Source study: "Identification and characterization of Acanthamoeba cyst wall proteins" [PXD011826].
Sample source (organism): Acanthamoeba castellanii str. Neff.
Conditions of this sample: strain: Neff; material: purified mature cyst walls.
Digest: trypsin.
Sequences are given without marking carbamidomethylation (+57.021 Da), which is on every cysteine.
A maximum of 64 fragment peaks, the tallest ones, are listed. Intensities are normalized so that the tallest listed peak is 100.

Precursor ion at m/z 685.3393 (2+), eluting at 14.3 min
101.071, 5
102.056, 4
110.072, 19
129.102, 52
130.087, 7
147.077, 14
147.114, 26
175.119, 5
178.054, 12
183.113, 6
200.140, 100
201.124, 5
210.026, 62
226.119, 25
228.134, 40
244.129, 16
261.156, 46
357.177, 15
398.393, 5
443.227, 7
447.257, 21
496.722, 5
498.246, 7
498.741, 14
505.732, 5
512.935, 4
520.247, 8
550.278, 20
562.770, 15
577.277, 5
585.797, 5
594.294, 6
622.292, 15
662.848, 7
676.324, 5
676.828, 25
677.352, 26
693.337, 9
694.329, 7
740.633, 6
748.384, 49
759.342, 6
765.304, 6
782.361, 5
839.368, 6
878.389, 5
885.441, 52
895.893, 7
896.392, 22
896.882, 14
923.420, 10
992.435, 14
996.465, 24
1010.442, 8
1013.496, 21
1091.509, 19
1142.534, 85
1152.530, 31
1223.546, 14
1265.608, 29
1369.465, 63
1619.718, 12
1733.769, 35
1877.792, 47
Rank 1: NIEQHATESVNK
ID confidence: 99%
Close rivals: none
Elemental formula: C56H92N18O22
Precursor mass error: +0.5 ppm
Explained intensity: 61%
Bond coverage: 9 of 11
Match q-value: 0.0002
Source protein: RabE family small GTPase (ACA1_376480, L8HGB4)
Protein positions: 114-125
Organism: Acanthamoeba castellanii
Precursor neutral mass: 1368.664 Da
Order not shown by the fragments: N1-I2, T7-E8
Peak labels:
| m/z | ion |
|---|---|
| 200.140 | a2 |
| 1142.534 | y10 |
| 129.102 | y1-H2O |
| 885.441 | y8 |
| 748.384 | y7 |
| 261.156 | y2 |
| 228.134 | b2 |
| 147.114 | y1 |
| 677.352 | y6 |
| 676.828 | precursor-NH3++ |
| 996.465 | y9-NH3 |
| 447.257 | y4 |
| 1013.496 | y9 |
| 1091.509 | b10-H2O |
| 110.072 | H immonium |
| 244.129 | y2-NH3 |
| 357.177 | b3 |
| 562.770 | y10-H2O++ |
| 622.292 | b5 |
| 498.741 | y9-NH3++ |
| 992.435 | b9-H2O |
| 1223.546 | b11 |
| 923.420 | b8 |
| 693.337 | b6 |
| 1010.442 | b9 |
| 130.087 | y1-NH3 |
| 443.227 | y8++ |
| 498.246 | y9-H2O++ |
| 505.732 | b9++ |
| 676.324 | precursor-H2O++ |
| 101.071 | Q immonium |
| 496.722 | b9-H2O++ |
| 102.056 | E immonium |